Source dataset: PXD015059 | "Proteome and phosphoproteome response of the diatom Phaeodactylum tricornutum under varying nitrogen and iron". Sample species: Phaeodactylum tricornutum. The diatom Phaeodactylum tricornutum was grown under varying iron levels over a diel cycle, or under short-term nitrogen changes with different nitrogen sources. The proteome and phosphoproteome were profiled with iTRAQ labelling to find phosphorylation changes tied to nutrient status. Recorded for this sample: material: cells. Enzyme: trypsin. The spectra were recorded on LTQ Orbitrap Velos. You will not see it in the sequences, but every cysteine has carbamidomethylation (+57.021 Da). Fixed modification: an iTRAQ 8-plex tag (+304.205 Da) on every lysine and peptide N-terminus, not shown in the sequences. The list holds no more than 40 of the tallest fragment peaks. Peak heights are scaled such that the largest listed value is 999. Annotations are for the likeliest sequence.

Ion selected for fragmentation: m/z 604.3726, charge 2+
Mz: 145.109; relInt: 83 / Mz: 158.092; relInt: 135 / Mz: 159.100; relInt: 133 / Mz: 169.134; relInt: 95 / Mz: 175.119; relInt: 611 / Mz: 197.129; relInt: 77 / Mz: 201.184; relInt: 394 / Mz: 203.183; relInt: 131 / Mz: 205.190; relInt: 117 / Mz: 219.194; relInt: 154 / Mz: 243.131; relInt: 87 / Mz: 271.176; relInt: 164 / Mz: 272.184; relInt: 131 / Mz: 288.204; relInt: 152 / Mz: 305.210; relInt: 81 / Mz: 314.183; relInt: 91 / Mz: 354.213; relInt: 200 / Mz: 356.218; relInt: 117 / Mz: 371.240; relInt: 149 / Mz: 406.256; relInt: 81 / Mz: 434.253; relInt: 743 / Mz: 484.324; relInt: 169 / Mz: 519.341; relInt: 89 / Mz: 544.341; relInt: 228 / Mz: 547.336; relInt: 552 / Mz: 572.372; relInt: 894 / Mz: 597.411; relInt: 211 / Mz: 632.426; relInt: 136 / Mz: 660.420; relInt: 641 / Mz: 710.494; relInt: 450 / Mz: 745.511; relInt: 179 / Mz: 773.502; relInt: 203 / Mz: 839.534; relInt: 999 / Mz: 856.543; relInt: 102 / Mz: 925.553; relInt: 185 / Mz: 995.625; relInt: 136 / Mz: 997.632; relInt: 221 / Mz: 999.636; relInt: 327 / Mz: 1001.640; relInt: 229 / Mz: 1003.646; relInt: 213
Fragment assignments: y1-NH3 = 158.092; y1 = 175.119; y2-NH3 = 271.176; y2 = 288.204; whole tag = 305.210; y3-CH4SO = 371.240; a1 = 406.256; b1 = 434.253; y4-CH4SO = 484.324; a2 = 519.341; b2 = 547.336; precursor-CH4SO 2+ = 572.372; a3 = 632.426; b3 = 660.420; a4 = 745.511; b4 = 773.502; b5-CH4SO = 856.543
Candidate: ELLIM[+15.9949]IR, 0.99
Chemical formula: C47[13C]7H98N13[15N]O14S | Precursor mass error: -0.5 ppm | Explained intensity: 50%